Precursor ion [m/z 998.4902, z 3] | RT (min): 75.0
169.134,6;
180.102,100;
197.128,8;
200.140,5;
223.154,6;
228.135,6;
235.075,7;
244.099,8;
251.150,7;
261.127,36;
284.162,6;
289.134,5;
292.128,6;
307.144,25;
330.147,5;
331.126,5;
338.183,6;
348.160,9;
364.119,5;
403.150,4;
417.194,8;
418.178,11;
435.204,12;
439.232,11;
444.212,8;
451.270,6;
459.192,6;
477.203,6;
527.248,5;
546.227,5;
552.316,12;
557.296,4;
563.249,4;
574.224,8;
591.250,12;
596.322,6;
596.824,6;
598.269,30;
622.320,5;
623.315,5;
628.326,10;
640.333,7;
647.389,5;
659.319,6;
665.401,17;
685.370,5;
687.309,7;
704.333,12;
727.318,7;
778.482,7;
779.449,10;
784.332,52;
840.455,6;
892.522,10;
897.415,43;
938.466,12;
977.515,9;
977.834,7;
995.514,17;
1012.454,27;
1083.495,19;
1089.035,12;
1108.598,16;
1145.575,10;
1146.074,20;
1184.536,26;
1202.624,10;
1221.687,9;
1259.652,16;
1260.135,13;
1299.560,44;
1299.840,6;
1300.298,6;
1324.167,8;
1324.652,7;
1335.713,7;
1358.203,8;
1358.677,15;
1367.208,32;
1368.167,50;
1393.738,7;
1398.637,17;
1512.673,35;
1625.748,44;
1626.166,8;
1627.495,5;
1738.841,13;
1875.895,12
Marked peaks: 307.14 = y2 | 435.20 = y3 | 598.27 = y4 | 727.32 = y5 | 784.33 = y6 | 897.42 = y7 | 1012.45 = y8 | 1083.50 = y9 | 1184.54 = y10 | 1299.56 = y11 | 1398.64 = y12 | 1512.67 = y13 | 1625.75 = y14 | 1738.84 = y15 | 1875.90 = y16 | 938.47 = y16 2+ | 1089.04 = y19 2+ | 1145.58 = y20 2+ | 1367.21 = y24 2+ | 261.13 = b2 | 348.16 = b3 | 477.20 = b4 | 591.25 = b5 | 704.33 = b6 | 628.33 = b11 2+ | 289.13 = y2-H2O | 417.19 = y3-H2O | 418.18 = y3-NH3 | 1358.20 = y24-H2O 2+ | 1358.68 = y24-NH3 2+ | 197.13 = b2-CH4SO | 284.16 = b3-CH4SO | 330.15 = b3-H2O | 459.19 = b4-H2O | 527.25 = b5-CH4SO | 574.22 = b5-NH3 | 640.33 = b6-CH4SO | 687.31 = b6-NH3 | 563.25 = a5 | 200.14 = int. NL-CO | 223.15 = int. IH-CO | 228.14 = int. NL | 235.08 = int. M[Oxidation]S | 251.15 = int. IH | 292.13 = int. YQ | 331.13 = int. SEN | 338.18 = int. SIH | 364.12 = int. M[Oxidation]SE | 403.15 = int. DTAD | 439.23 = int. TSIH | 444.21 = int. SENL | 451.27 = int. SIHI | 1146.07 = y20 2+ M+1
Sequence: IM[Oxidation]SENLLTSIHILNVDTADIGEYQC[Carbamidomethyl]K (confidence 0.99)
Molecular formula: C128H209N33O45S2
Theoretical neutral mass: 2992.4522 Da
Error: -1.1 ppm
Explained intensity: 64%
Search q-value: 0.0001
Source protein: Titin (Ttn, A2ASS6)
Location: 8335-8360
Neutral mass: 2992.449 Da

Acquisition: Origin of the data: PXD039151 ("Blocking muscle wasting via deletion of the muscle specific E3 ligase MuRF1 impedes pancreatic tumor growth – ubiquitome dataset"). The analysed material came from Mus musculus. The study asks whether the muscle-specific E3 ubiquitin ligase MuRF1 is required for muscle wasting caused by pancreatic cancer. Wild-type and MuRF1 knockout mice received orthotopic KPC pancreatic tumor cells or saline (sham), and tibialis anterior muscles were collected over tumor progression. This dataset covers the ubiquitinome, measured on pooled muscle samples per group. Sample details: material: tibialis anterior muscle (pooled); extract: diGly (K-ε-GG) ubiquitin remnant peptide enrichment. Proteolysis was carried out with trypsin. Instrument: Orbitrap Fusion Lumos, HCD.